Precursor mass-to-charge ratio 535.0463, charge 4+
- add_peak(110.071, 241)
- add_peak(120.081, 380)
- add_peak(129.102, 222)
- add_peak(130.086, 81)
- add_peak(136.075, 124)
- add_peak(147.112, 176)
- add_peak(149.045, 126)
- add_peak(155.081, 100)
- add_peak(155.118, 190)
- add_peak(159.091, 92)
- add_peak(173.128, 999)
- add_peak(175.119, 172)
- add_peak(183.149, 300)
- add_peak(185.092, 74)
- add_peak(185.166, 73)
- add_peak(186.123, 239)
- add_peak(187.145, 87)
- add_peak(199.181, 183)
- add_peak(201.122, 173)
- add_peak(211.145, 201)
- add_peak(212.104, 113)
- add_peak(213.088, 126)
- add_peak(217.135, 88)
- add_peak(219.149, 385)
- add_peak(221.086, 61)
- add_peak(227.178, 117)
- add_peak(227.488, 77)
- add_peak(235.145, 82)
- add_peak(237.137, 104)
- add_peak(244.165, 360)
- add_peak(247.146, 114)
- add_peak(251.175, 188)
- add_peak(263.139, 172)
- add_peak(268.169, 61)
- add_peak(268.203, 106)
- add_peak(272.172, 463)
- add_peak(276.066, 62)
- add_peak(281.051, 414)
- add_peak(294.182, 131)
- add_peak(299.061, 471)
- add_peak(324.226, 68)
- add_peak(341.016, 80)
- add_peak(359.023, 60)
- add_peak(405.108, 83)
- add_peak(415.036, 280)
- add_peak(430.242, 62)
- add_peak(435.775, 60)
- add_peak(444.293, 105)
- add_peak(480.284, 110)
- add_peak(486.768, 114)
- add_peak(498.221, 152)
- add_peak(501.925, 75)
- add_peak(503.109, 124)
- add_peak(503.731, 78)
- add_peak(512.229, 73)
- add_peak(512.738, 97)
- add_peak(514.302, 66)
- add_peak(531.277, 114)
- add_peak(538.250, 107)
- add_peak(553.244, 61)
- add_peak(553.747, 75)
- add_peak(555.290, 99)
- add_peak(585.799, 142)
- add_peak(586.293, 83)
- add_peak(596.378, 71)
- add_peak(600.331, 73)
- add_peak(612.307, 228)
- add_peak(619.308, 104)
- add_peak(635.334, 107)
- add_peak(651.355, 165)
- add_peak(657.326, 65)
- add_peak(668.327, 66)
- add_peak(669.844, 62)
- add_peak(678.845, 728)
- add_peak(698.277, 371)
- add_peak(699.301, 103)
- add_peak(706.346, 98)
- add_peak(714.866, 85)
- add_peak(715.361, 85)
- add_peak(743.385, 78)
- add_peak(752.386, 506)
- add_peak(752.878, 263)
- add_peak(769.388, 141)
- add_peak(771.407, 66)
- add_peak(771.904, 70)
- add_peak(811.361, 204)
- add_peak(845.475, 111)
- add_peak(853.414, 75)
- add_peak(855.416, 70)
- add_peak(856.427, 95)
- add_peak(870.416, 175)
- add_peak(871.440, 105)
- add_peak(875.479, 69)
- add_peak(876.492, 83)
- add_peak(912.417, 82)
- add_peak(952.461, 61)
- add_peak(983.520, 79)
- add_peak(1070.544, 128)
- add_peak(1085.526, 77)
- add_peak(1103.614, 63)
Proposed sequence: SIGKPLLGGPFSLTTHTGEPK - 99%
Mods: none
Molecular formula: C97H157N25O29
Cleavages seen: 11 of 20
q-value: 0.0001
Protein: Protein SCO1 homolog, mitochondrial (SCO1, A1A4J8)
Position in protein: 134-154
Species: Bos taurus
Neutral mass: 2136.156 Da
Order taken from the database: S1-I2, G3-L6, G8-F11, T17-E19
What each peak is: immonium H 110.071 | immonium F 120.081 | y1-H2O 129.102 | y1-NH3 130.086 | y1 147.112 | a2 173.128 | b2 201.122 | internal-GGP 212.104 | y2 244.165 | internal-PLL 324.226 | y5 531.277 | b6 596.378 | y6 668.327 | y14-NH3^2 706.346 | y14^2 714.866 | y7 769.388 | y15^2 771.407 | y15^2 iso1 771.904 | b17-H2O^2 845.475 | y8-NH3 853.414 | y8 870.416 | y9 983.520 | y10 1070.544

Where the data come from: Derived from Bos taurus. Conditions of this sample: strain: Holstein; material: rumen epithelium. Protease for the digest: trypsin. The instrument in this experiment was Q Exactive HF; ions were fragmented by HCD.